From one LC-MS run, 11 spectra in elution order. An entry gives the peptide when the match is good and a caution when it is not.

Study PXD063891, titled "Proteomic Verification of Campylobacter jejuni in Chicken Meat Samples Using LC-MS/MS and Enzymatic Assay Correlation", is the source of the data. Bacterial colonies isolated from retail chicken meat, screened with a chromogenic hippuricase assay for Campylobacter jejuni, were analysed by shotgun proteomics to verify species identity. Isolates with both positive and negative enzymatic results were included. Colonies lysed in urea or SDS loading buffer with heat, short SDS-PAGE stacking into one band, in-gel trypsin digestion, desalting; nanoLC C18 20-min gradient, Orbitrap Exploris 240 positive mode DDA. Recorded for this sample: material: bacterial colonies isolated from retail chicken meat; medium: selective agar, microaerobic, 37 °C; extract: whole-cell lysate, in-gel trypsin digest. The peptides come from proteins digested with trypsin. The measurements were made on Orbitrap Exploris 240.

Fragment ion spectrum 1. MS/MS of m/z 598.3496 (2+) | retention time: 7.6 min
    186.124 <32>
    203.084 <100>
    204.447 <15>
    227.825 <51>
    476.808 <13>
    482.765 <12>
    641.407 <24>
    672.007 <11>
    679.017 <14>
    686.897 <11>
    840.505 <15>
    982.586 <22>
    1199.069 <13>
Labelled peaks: 641.41 = y_6, 840.51 = y_9 +GAA, 982.59 = y_11 +AA, 186.12 = a_2
Best hit: NVAAGAAPGALKR, probability 0.90
Error: +1.1 ppm
Neutral mass: 1194.685 Da
Residues whose order the peaks leave open: N1-V2, G5-A7, P8-R13

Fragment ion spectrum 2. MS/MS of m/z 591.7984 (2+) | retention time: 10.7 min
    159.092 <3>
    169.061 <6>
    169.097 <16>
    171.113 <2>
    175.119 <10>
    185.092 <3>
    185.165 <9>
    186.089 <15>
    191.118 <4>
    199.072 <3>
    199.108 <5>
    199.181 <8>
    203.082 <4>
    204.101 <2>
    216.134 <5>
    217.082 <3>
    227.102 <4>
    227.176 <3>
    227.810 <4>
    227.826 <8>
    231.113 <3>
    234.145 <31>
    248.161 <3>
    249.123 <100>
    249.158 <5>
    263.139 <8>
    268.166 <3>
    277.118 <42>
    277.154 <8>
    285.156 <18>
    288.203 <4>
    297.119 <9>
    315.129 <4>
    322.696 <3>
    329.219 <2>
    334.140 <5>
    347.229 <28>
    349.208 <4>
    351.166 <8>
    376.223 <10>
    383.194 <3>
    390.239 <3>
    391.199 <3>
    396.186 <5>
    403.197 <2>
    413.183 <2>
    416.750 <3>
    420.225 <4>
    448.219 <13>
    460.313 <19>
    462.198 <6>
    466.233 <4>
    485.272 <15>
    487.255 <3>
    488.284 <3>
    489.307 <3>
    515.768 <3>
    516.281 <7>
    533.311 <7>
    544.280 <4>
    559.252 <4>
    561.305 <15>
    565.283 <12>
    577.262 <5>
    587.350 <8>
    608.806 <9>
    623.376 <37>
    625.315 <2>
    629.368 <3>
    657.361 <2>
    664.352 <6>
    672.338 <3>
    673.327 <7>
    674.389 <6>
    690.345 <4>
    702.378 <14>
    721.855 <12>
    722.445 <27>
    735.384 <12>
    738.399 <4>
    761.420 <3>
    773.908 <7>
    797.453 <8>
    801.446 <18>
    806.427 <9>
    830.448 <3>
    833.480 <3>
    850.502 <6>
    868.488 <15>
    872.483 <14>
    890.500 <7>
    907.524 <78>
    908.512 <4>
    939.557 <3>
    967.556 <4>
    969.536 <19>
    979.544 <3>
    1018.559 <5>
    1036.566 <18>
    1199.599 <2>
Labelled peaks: 175.12 = y_1 +R, 288.20 = y_2 +L, 735.38 = y_7, 448.22 = b_4, 191.12 = a_2, 420.23 = a_4
Best hit: AFTQGGFADLR, probability 0.90
Error: -0.6 ppm
Neutral mass: 1181.582 Da
Residues whose order the peaks leave open: A1-Q4, G5-D9
Further peaks fit a co-eluting peptide: FEGQVYILSK [z=2] - 234.15 = y_2, 277.12 = b_2, 334.14 = b_3, 347.23 = y_3, 460.31 = y_4, 462.20 = b_4, 623.38 = y_5, 722.45 = y_6, 850.50 = y_7, 907.52 = y_8, 1036.57 = y_9

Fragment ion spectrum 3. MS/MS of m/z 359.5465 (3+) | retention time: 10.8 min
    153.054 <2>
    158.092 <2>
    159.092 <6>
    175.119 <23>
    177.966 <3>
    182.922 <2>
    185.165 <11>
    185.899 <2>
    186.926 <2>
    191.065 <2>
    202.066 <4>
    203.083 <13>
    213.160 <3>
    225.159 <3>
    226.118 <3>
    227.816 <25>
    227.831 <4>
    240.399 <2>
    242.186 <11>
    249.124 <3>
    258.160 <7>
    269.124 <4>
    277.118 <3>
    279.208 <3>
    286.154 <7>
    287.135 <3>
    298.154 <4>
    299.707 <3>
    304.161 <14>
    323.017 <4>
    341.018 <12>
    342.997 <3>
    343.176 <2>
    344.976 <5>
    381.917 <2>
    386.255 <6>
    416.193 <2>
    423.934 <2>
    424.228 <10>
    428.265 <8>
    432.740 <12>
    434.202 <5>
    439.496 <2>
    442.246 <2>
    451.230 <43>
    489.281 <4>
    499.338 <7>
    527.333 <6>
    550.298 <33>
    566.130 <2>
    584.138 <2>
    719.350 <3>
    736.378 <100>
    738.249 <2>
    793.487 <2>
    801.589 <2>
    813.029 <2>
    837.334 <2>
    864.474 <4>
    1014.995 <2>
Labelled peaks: 175.12 = y_1 +R, 304.16 = y_2 +E, 451.23 = y_3 +F, 226.12 = y_3(2+), 550.30 = y_4 +V, 736.38 = y_5 +W, 864.47 = y_6 +K, 432.74 = y_6(2+), 489.28 = y_7(2+) +L, 213.16 = b_2 +VL, 527.33 = b_4 +KW, 158.09 = y_1-17, 286.15 = y_2-18, 287.14 = y_2-17, 434.20 = y_3-17, 719.35 = y_5-17, 424.23 = y_6-17(2+), 185.17 = a_2, 499.34 = a_4, 242.19 = int(LK), 249.12 = int(FE-28), 277.12 = int(FE), 428.27 = int(LKW), 159.09 = imm(W)
Best hit: VLKWVFER, probability 0.99
Error: -0.2 ppm
Neutral mass: 1075.618 Da
Residues whose order the peaks leave open: none

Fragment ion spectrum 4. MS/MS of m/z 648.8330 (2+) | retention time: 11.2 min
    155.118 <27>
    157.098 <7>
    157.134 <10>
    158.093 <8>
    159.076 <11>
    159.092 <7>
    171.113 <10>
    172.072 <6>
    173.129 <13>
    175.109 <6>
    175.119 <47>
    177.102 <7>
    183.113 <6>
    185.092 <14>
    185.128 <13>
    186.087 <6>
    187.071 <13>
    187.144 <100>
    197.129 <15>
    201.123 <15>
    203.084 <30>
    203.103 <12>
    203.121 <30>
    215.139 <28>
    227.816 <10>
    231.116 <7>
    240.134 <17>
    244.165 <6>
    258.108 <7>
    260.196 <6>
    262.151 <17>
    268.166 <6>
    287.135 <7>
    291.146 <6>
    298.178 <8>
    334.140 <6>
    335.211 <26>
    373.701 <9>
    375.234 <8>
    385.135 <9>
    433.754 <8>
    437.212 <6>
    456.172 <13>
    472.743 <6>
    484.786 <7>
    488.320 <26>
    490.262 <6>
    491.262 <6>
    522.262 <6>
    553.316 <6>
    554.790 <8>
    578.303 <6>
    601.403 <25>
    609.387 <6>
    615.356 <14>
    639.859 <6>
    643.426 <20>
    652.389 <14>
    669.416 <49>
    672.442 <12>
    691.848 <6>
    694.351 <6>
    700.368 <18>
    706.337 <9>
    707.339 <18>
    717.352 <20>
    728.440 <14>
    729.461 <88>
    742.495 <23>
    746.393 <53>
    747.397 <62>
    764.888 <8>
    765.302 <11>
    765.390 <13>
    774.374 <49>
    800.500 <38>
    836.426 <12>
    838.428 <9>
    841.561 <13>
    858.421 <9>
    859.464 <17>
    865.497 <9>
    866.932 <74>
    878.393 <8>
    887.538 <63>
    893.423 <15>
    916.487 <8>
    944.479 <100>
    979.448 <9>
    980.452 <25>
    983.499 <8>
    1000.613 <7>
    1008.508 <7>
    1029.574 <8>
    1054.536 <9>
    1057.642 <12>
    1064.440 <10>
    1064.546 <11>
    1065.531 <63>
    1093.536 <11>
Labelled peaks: 175.12 = y_1 +R, 694.35 = y_6, 765.39 = y_7 +A, 836.43 = y_8 +A, 983.50 = y_9 +F, 1054.54 = y_10 +A, 158.09 = y_1-17, 491.26 = y_4-17, 215.14 = a_2
Best hit: EIAFAAADVYAR, probability 0.90
Error: +0.3 ppm
Neutral mass: 1295.651 Da
Residues whose order the peaks leave open: E1-I2, A7-A11

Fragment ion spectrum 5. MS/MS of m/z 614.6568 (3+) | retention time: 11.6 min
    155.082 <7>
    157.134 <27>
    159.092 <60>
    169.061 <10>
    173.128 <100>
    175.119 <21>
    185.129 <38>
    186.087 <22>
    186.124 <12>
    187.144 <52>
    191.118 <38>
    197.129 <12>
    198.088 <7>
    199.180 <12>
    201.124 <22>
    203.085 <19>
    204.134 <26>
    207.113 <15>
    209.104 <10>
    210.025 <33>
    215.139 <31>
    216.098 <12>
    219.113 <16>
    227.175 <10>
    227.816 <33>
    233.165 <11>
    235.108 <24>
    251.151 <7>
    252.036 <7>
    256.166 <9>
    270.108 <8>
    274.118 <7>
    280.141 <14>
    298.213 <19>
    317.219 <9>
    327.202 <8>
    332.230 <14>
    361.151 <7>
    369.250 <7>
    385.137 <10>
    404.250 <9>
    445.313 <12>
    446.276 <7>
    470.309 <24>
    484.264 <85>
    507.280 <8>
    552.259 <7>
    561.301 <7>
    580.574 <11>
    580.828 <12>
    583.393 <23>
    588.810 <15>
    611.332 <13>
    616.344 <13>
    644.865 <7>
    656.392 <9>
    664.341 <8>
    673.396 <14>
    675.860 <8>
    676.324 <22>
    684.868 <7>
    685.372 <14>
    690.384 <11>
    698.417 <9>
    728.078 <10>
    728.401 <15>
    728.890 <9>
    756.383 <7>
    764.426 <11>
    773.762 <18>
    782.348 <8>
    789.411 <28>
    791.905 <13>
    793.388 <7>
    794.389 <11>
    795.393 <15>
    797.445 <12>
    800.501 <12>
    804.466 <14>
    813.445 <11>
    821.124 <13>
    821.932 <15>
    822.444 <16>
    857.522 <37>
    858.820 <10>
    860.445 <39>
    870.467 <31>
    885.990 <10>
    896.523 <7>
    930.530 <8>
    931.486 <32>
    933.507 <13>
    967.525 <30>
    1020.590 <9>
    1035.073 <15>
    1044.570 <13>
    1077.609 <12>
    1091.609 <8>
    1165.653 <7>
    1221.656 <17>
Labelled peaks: 332.23 = y_3 +GKK, 445.31 = y_4 +L, 800.50 = y_8, 857.52 = y_9 +G, 1020.59 = y_10 +Y, 1077.61 = y_11 +G, 1221.66 = y_13 +GS, 611.33 = y_13(2+), 684.87 = y_14(2+) +F, 201.12 = b_2 +SI, 675.86 = y_14-18(2+), 173.13 = a_2, 159.09 = imm(W)
Best hit: SIWSFGSGYGGNALLGKK, probability 0.95
Error: +0.8 ppm
Neutral mass: 1840.949 Da
Residues whose order the peaks leave open: S1-I2, W3-S4, G6-S7, G11-L14, G16-K18

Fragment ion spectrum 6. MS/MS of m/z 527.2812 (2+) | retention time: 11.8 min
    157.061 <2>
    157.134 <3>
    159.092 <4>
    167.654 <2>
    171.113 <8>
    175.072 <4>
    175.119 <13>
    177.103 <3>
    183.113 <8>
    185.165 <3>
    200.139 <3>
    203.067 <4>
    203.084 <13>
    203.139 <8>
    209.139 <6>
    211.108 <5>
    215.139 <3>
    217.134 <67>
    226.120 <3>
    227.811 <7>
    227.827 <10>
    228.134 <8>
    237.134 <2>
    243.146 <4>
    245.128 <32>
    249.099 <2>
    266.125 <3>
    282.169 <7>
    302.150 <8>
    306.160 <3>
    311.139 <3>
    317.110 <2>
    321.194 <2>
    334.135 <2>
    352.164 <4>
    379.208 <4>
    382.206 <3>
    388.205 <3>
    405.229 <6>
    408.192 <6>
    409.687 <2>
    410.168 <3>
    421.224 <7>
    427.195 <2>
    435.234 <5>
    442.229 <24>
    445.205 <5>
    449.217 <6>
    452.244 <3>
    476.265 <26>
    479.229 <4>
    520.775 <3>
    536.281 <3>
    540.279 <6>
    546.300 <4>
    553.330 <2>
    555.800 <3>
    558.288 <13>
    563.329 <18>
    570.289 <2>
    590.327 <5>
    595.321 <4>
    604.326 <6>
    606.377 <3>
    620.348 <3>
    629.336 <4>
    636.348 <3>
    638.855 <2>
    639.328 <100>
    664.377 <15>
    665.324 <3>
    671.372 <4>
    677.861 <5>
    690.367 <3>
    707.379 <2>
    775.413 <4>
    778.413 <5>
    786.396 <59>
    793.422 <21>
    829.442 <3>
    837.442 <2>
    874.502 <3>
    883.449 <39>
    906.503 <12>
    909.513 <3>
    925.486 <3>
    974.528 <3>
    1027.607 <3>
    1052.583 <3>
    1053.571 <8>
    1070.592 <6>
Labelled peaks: 175.12 = y_1 +R, 306.16 = y_2 +M, 405.23 = y_3 +V, 476.27 = y_4 +A, 639.33 = y_5 +Y, 786.40 = y_6 +F, 883.45 = y_7 +P, 442.23 = y_7(2+), 171.11 = b_2 +GL, 388.21 = y_3-17, 302.15 = int(AVM), 408.19 = int(PFY), 479.23 = int(PFYA)
Best hit: GLPFYAVMR, probability 0.50; else GIPFYAVMR, probability 0.50
Leucine and isoleucine cannot be told apart here.
Neutral mass: 1052.548 Da

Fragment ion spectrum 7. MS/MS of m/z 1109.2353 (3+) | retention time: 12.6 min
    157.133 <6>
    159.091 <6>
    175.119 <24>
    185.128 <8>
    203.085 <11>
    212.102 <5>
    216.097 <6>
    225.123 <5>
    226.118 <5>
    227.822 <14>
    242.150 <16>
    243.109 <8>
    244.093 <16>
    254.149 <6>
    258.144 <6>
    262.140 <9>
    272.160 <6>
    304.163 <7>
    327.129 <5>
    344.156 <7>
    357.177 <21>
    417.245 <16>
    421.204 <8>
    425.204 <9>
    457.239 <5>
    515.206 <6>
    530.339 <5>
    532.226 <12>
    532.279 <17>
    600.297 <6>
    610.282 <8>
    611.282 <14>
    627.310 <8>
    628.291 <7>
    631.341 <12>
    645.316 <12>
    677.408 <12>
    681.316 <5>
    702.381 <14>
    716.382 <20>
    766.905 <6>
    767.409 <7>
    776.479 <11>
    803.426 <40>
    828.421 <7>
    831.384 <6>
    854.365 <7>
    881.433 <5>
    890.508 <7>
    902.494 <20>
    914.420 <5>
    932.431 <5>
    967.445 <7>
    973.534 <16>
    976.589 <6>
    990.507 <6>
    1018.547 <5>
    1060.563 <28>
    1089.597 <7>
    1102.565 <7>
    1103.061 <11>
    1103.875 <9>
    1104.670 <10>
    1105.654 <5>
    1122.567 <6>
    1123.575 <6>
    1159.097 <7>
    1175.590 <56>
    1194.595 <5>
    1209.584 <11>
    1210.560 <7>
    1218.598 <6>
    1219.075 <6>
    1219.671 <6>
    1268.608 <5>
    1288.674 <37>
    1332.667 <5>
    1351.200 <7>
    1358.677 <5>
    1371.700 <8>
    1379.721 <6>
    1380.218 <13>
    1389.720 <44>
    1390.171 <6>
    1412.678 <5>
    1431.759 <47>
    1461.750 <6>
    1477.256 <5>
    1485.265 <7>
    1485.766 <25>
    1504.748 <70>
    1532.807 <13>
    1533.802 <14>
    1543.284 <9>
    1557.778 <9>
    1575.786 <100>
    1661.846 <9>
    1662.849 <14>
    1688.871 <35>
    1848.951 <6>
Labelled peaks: 175.12 = y_1 +R, 530.34 = y_4 +NLK, 677.41 = y_5 +F, 776.48 = y_6 +V, 976.59 = y_8 +TV, 1219.67 = y_10 +DQ, 1431.76 = y_12 +PD, 716.38 = y_12(2+), 1532.81 = y_13 +T, 766.91 = y_13(2+), 1661.85 = y_14 +E, 1102.57 = y_20(2+), 1159.10 = y_21(2+) +L, 1351.20 = y_25(2+), 1379.72 = y_26(2+) +G, 1485.27 = y_28(2+) +PN, 990.51 = y_28(3+), 242.15 = b_2 +IQ, 357.18 = b_3 +D, 1122.57 = b_11, 225.12 = b_2-17, 1218.60 = b_13-18, 1332.67 = b_14-17, 327.13 = int(DPN), 767.41 = y_13(2+)+i, 1103.06 = y_20(2+)+i, 1123.58 = b_11+i, 1380.22 = y_26(2+)+i, 1533.80 = y_13+i, 1662.85 = y_14+i
Best hit: IQDPNGPSSLLGGLESVETPDDQTVVFNLKR, probability 0.99
Error: +0.1 ppm
Neutral mass: 3324.684 Da
Residues whose order the peaks leave open: I1-Q2, P4-N5, P7-L10, G12-V17, P20-D21, D22-Q23, T24-V25, N28-K30

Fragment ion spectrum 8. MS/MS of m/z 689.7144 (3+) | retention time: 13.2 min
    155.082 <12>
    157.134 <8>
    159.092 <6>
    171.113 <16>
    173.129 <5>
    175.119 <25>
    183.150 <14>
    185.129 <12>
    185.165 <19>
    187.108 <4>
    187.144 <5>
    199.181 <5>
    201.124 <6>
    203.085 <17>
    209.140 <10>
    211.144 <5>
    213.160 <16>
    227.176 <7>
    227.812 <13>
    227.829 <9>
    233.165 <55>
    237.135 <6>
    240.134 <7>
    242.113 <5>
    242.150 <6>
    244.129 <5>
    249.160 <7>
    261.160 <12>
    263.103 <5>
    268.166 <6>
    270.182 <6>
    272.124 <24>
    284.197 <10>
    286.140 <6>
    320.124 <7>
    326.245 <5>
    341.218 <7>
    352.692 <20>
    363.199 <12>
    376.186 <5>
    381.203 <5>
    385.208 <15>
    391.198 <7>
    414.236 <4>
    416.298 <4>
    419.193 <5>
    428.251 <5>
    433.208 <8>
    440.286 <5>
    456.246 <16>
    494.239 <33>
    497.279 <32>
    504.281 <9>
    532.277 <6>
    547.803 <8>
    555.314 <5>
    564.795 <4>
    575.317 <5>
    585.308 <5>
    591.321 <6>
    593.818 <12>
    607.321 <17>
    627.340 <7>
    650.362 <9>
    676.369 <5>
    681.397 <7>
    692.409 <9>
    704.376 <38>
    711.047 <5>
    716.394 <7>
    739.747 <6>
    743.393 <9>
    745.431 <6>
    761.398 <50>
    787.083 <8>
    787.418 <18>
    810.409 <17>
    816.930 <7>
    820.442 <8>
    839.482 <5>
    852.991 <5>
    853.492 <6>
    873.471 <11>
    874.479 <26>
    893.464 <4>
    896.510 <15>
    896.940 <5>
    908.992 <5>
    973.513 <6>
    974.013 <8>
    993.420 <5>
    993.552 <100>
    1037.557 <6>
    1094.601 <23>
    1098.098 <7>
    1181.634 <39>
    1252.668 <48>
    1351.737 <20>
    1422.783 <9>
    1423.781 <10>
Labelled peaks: 175.12 = y_1 +R, 416.30 = y_3 +LK, 692.41 = y_5 +FE, 839.48 = y_6 +F, 993.55 = y_8 +PG, 497.28 = y_8(2+), 1094.60 = y_9 +T, 547.80 = y_9(2+), 1181.63 = y_10 +S, 591.32 = y_10(2+), 1252.67 = y_11 +A, 1351.74 = y_12 +V, 676.37 = y_12(2+), 1422.78 = y_13 +A, 261.16 = b_2 +LF, 376.19 = b_3 +D, 433.21 = b_4 +G, 532.28 = b_5 +V, 716.39 = b_7 +LA, 233.17 = a_2, 504.28 = a_5, 242.15 = int(AVA), 270.18 = int(GVL), 272.12 = int(DGV), 284.20 = int(VLA), 286.14 = int(STP), 320.12 = int(FDG), 341.22 = int(GVLA), 385.21 = int(DGVL), 419.19 = int(FDGV), 1423.78 = y_13+i
Best hit: LFDGVLAVASTPGFFELKR, probability 0.99
Error: +0.6 ppm
Neutral mass: 2066.121 Da
Residues whose order the peaks leave open: L1-F2, P12-G13, F15-E16, L17-K18

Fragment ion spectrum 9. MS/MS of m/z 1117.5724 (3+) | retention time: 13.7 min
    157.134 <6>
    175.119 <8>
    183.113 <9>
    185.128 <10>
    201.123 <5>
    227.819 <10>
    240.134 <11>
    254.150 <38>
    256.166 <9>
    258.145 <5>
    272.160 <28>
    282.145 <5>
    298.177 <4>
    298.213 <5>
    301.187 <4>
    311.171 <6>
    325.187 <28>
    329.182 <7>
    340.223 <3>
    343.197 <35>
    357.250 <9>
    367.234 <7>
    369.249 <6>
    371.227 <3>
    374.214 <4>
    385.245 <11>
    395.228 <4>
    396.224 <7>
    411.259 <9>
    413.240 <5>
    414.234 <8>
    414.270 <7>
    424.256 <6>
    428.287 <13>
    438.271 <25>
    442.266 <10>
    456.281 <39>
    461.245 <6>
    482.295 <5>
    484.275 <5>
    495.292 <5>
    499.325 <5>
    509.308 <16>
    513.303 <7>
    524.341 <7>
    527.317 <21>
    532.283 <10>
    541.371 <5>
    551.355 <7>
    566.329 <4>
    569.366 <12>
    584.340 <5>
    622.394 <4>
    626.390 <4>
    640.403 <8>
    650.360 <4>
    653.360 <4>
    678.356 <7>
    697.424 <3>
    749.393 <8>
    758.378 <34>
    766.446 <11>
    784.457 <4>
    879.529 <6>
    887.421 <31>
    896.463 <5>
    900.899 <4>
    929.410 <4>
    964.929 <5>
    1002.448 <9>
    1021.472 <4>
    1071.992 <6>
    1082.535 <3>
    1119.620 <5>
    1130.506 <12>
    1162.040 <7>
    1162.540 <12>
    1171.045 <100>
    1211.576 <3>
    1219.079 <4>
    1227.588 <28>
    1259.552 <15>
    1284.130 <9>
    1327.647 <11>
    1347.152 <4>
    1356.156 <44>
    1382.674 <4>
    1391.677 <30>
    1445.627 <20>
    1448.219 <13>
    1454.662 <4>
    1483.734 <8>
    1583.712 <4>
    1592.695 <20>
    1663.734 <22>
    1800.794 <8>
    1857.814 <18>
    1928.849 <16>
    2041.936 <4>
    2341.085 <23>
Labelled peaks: 175.12 = y_1 +R, 374.21 = y_3 +AQ, 461.25 = y_4 +S, 532.28 = y_5 +A, 758.38 = y_7 +PE, 887.42 = y_8 +E, 1002.45 = y_9 +D, 1130.51 = y_10 +Q, 1259.55 = y_11 +E, 1445.63 = y_12 +W, 1592.70 = y_13 +F, 1663.73 = y_14 +A, 1800.79 = y_15 +H, 900.90 = y_15(2+), 1857.81 = y_16 +G, 929.41 = y_16(2+), 1928.85 = y_17 +A, 964.93 = y_17(2+), 2041.94 = y_18 +I, 1021.47 = y_18(2+), 1071.99 = y_19(2+) +T, 2341.09 = y_21 +PT, 1171.05 = y_21(2+), 1227.59 = y_22(2+) +I, 1284.13 = y_23(2+) +L, 1327.65 = y_24(2+) +S, 1356.16 = y_25(2+) +G, 1391.68 = y_26(2+) +A, 1448.22 = y_27(2+) +L, 1483.73 = y_28(2+) +A, 201.12 = b_2 +LS, 272.16 = b_3 +A, 385.25 = b_4 +L, 456.28 = b_5 +A, 569.37 = b_6 +L, 640.40 = b_7 +A, 697.42 = b_8 +G, 784.46 = b_9 +S, 1162.04 = y_21-18(2+), 1162.54 = y_21-17(2+), 1219.08 = y_22-17(2+), 1347.15 = y_25-18(2+), 1382.67 = y_26-18(2+), 183.11 = b_2-18, 254.15 = b_3-18, 367.23 = b_4-18, 438.27 = b_5-18, 551.36 = b_6-18, 622.39 = b_7-18, 766.45 = b_9-18, 879.53 = b_10-18, 357.25 = a_4, 428.29 = a_5, 541.37 = a_6, 157.13 = int(AL-28), 185.13 = int(AL), 240.13 = int(GSL-18), 256.17 = int(ALA), 258.15 = int(GSL), 298.21 = int(LAL), 329.18 = int(LAGS), 343.20 = int(SALA), 369.25 = int(ALAL), 371.23 = int(GSLI), 411.26 = int(SLIP), 413.24 = int(IPTT), 484.28 = int(PTTIA)
Best hit: LSALALAGSLIPTTIAGHAFWEQDEPEASAQR, probability 0.99
Error: +0.3 ppm
Neutral mass: 3349.695 Da
Residues whose order the peaks leave open: L1-S2, P12-T13, P26-E27, A30-Q31

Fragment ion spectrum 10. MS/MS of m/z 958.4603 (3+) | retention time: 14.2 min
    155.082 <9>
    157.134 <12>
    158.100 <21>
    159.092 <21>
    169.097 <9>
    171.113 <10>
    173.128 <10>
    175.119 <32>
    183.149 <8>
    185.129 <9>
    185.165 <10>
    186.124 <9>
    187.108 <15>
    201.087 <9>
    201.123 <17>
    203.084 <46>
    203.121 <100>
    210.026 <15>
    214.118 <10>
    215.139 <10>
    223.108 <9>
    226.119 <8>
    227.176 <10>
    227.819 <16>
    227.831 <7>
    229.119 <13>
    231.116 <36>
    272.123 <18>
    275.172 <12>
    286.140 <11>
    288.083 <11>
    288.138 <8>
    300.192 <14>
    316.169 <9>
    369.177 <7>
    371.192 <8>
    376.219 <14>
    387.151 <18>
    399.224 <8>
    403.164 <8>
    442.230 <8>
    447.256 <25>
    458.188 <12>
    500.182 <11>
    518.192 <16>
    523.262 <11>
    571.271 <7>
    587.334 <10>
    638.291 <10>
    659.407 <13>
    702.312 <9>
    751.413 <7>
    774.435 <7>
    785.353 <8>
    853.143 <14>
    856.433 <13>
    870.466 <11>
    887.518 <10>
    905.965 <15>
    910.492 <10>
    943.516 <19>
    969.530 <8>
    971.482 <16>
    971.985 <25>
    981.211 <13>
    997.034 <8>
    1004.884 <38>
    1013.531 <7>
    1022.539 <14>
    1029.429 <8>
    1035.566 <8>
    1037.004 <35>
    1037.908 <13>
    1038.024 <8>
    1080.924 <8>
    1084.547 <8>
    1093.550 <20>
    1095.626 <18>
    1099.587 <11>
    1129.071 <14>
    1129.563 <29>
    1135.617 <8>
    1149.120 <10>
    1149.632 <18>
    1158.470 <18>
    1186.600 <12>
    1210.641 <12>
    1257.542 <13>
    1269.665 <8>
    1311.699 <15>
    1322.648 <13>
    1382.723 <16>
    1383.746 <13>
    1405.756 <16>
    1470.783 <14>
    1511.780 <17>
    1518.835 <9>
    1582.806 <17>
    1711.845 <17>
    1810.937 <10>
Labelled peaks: 275.17 = y_3 +GAK, 376.22 = y_4 +T, 447.26 = y_5 +A, 659.41 = y_7 +LV, 774.44 = y_8 +D, 887.52 = y_9 +L, 1095.63 = y_11 +HA, 1210.64 = y_12 +D, 1311.70 = y_13 +T, 1382.72 = y_14 +A, 1511.78 = y_15 +E, 1582.81 = y_16 +A, 1711.85 = y_17 +E, 856.43 = y_17(2+), 1810.94 = y_18 +V, 905.97 = y_18(2+), 971.48 = y_19(2+) +M, 1037.00 = y_20(2+) +M, 1093.55 = y_21(2+) +I, 1129.07 = y_22(2+) +A, 231.12 = b_2 +MV, 288.14 = b_3 +G, 403.16 = b_4 +D, 518.19 = b_5 +D, 201.12 = y_2-17, 1084.55 = y_21-18(2+), 500.18 = b_5-18, 203.12 = a_2, 272.12 = int(VGD), 286.14 = int(DVA), 288.08 = int(GDD), 316.17 = int(AIM), 387.15 = int(VGDD), 399.22 = int(DVAI), 971.99 = y_19(2+)+i, 1129.56 = y_22(2+)+i
Best hit: MVGDDVAIMMVEAEATDHALDLVATGAK, probability 0.99
Error: -2.3 ppm
Neutral mass: 2872.359 Da
Residues whose order the peaks leave open: M1-V2, H18-A19, L22-V23, G26-K28

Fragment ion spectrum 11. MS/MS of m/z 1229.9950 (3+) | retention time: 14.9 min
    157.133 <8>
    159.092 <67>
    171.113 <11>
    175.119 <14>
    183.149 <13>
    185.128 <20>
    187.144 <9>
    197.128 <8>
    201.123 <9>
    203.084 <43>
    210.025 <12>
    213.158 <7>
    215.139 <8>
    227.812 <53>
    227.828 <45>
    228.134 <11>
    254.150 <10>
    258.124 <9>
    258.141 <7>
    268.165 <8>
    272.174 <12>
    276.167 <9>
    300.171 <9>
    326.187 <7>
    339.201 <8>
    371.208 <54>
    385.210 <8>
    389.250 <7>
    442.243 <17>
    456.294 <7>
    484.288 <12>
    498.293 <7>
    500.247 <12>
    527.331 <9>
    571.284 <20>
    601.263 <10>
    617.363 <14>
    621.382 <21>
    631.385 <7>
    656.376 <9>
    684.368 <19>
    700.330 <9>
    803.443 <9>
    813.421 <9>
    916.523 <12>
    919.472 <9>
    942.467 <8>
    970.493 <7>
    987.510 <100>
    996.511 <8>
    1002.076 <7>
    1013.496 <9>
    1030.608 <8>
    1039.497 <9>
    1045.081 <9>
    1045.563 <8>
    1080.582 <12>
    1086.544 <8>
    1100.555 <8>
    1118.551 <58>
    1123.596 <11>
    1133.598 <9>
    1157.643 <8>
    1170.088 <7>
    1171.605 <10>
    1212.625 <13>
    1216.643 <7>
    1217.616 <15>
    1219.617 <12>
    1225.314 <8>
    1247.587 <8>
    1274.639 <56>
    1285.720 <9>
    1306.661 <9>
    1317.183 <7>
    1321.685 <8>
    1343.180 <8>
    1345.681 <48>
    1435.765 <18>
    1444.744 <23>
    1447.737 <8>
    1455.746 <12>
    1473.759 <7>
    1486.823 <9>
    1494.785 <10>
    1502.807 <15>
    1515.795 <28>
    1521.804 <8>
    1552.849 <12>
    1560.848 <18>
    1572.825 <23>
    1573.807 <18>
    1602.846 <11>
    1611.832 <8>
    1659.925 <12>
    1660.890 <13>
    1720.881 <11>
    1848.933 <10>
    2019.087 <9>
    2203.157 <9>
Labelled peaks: 175.12 = y_1 +R, 276.17 = y_2 +T, 389.25 = y_3 +I, 617.36 = y_5 +VE, 987.51 = y_9, 1118.55 = y_10 +M, 1217.62 = y_11 +V, 1274.64 = y_12 +G, 1345.68 = y_13 +A, 1444.74 = y_14 +V, 1572.83 = y_15 +Q, 1502.81 = y_27(2+), 1602.85 = y_29(2+) +AE, 185.13 = b_2 +IA, 371.21 = b_3 +W, 484.29 = b_4 +L, 684.37 = b_6 +AE, 1486.82 = b_13, 1285.72 = b_23(2+), 970.49 = y_9-17, 1100.56 = y_10-18, 1219.62 = b_11-17, 157.13 = a_2, 456.29 = a_4, 656.38 = a_6, 171.11 = int(VA), 187.14 = int(IT-28), 197.13 = int(IT-18), 215.14 = int(IT), 228.13 = int(QV), 258.12 = int(AW), 272.17 = int(WL-28), 300.17 = int(WL), 339.20 = int(PLQ), 442.24 = int(AWLA), 500.25 = int(WLAE), 159.09 = imm(W)
Best hit: IAWLAEPLQVDIHLLQQFQVAGVMPGTDVEITR, probability 0.99
Error: +3.7 ppm
Neutral mass: 3686.963 Da
Residues whose order the peaks leave open: I1-A2, A5-E6, P7-H13, L14-F18, P25-D28, V29-E30